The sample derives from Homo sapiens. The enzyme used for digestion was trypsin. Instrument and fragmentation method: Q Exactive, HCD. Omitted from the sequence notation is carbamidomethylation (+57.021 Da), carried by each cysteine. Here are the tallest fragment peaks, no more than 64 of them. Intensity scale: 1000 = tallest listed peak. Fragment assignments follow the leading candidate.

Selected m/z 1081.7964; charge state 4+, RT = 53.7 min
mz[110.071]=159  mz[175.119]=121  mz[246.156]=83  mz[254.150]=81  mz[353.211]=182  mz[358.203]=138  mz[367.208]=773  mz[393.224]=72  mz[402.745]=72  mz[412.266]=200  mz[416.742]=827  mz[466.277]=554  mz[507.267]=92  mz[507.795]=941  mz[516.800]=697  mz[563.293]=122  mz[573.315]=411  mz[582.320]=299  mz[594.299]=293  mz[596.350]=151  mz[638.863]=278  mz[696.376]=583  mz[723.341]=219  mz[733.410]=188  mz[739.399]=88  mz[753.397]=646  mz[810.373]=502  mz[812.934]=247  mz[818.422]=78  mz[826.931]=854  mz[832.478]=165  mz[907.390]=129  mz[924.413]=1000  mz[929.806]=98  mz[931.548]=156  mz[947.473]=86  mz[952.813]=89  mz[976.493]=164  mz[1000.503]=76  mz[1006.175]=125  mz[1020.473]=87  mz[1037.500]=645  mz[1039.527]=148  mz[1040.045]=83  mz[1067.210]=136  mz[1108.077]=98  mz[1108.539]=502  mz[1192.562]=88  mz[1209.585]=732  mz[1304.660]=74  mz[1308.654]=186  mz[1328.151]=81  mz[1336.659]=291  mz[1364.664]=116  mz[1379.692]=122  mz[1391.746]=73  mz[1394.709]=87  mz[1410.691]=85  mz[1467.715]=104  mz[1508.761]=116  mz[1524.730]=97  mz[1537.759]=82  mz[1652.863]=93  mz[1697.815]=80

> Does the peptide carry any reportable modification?
Yes - oxidation on M22.

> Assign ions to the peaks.
y1 at 175.119; y2 at 246.156; y3 at 393.224; y4 at 507.267; y5 at 594.299; y6 at 723.341; y7 at 810.373; y8 at 924.413; y9 at 1037.500; y10 at 1108.539; y11 at 1209.585; y12 at 1308.654; y13 at 1379.692; y15 at 1537.759; y25²⁺ at 1336.659; y28²⁺ at 1524.730; b4 at 412.266; b6 at 596.350; b7 at 733.410; b7²⁺ at 367.208; b8 at 832.478; b8²⁺ at 416.742; b9 at 931.548; b9²⁺ at 466.277; b10²⁺ at 516.800; b11²⁺ at 582.320; b12²⁺ at 638.863; b13 at 1391.746; b13²⁺ at 696.376; b14²⁺ at 753.397; b15 at 1652.863; b15²⁺ at 826.931; b20²⁺ at 1108.077; b25³⁺ at 929.806; b28²⁺ at 1508.761; b28³⁺ at 1006.175; y8-NH3 at 907.390; y9-NH3 at 1020.473; y11-NH3 at 1192.562; y25-CH4SO²⁺ at 1304.660; y25-NH3²⁺ at 1328.151; b7-H2O²⁺ at 358.203; b10-H2O²⁺ at 507.795; b11-H2O²⁺ at 573.315; b15-NH3²⁺ at 818.422; internal PTNLH at 563.293; immonium H at 110.071

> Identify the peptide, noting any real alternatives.
* RAALPSHVVTMLDNFPTNLHPM(+15.99)SQLSAAVTALNSESNFAR - 0.99